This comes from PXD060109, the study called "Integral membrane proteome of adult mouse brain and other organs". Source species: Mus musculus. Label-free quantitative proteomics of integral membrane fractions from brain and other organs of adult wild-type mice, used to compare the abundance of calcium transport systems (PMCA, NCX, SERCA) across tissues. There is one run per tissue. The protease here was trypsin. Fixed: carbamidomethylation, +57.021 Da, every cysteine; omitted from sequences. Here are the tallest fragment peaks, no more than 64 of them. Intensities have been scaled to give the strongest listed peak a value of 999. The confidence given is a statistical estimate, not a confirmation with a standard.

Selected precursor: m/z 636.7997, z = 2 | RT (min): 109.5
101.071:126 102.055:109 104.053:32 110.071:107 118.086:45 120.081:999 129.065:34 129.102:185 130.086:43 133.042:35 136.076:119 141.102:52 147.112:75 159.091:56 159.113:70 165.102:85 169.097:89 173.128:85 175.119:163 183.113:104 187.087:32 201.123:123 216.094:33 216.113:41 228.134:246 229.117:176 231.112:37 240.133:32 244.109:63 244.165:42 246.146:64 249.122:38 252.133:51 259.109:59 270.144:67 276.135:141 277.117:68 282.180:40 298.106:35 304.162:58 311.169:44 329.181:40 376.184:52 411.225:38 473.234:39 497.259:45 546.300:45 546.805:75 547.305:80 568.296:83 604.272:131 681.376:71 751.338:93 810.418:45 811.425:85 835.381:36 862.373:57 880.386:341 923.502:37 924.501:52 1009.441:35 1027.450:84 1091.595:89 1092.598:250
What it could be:
1. KQTDMFEFQV (99%)
Modified residues: none | Formula: C57H85N13O18S | Calculated monoisotopic mass: 1271.5856 Da | Bond coverage: 6 of 9 | Precursor neutral mass: 1271.585 Da | Order not shown by the fragments: K1-D4
Fragment annotation:
immonium Q	101.07
immonium E	102.06
immonium M	104.05
y1+	118.09
immonium F	120.08
y2-H2O+	228.13
y2-NH3+	229.12
b2-NH3+	240.13
y2+	246.15
y3-NH3+	376.18
b4+	473.23
b5+	604.27
b6+	751.34
b7-H2O+	862.37
b7+	880.39
b8-H2O+	1009.44
b8+	1027.45
Another precursor seems to contribute: ISSVQSIVPALEIANAHR (3+, m/z 635.69): y1+ 175.12, b2+ 201.12, y4+ 497.26, y5+ 568.30, y6+ 681.38, y7+ 810.42, y8+ 923.50, y10+ 1091.60